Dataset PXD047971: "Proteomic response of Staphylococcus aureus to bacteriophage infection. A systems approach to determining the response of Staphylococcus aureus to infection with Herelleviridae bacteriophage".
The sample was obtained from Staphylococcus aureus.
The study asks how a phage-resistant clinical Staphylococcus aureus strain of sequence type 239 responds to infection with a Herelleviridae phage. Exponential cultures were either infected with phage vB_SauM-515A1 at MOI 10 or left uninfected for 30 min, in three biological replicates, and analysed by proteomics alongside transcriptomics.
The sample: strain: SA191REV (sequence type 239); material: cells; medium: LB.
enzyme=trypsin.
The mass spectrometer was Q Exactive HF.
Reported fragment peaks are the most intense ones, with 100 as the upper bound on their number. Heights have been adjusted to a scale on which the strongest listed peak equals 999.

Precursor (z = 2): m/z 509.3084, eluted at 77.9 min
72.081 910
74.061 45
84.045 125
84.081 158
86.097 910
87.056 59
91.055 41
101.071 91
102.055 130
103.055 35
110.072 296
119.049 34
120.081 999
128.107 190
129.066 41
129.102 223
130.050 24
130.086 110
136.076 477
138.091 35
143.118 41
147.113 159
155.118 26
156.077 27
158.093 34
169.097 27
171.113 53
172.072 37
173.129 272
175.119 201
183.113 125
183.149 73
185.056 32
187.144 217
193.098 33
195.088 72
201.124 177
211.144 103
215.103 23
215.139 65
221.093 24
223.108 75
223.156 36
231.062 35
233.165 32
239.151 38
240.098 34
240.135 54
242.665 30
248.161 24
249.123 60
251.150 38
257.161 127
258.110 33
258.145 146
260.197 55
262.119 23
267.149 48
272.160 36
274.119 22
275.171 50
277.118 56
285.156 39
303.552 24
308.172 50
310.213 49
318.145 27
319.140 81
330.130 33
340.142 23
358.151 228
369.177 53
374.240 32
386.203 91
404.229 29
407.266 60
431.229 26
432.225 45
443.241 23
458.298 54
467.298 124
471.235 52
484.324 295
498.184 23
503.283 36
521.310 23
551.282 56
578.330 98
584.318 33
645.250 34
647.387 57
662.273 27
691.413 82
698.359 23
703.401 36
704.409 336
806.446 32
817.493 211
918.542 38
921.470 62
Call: VTLGYPLVR
Estimated probability: 99%
Molecular formula: C48H80N12O12
Monoisotopic mass: 1016.6019 Da
Error: +0.4 ppm
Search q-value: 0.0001
Protein match: Orotate phosphoribosyltransferase (pyrE, P65916)
Protein's organism: Staphylococcus aureus
Neutral mass: 1016.602 Da
Order not fixed by the main ion series: P6-V8
What each peak is: immonium V 72.081, immonium T 74.061, immonium L/I 86.097, immonium Y 136.076, int(LG-CO) 143.118, y1-NH3 158.093, int(LG) 171.113, a2 173.129, y1 175.119, b2-H2O 183.113, int(PL-CO) 183.149, int(TL-CO) 187.144, b2 201.124, int(PL) 211.144, int(TL) 215.139, y4++ 242.665, y2-NH3 257.161, int(TLG) 272.160, int(PLV) 310.213, int(GYP) 318.145, int(LGYP) 431.229, y4-NH3 467.298, y4 484.324, y5 647.387, y6 704.409, y7 817.493, y8 918.542
Probably co-isolated: YGHILNEFFEQK/3 at m/z 508.92, with y1 147.113, b2 221.093, y2 275.171, b3 358.151, b4 471.235, y4 551.282, b5 584.318, b6 698.359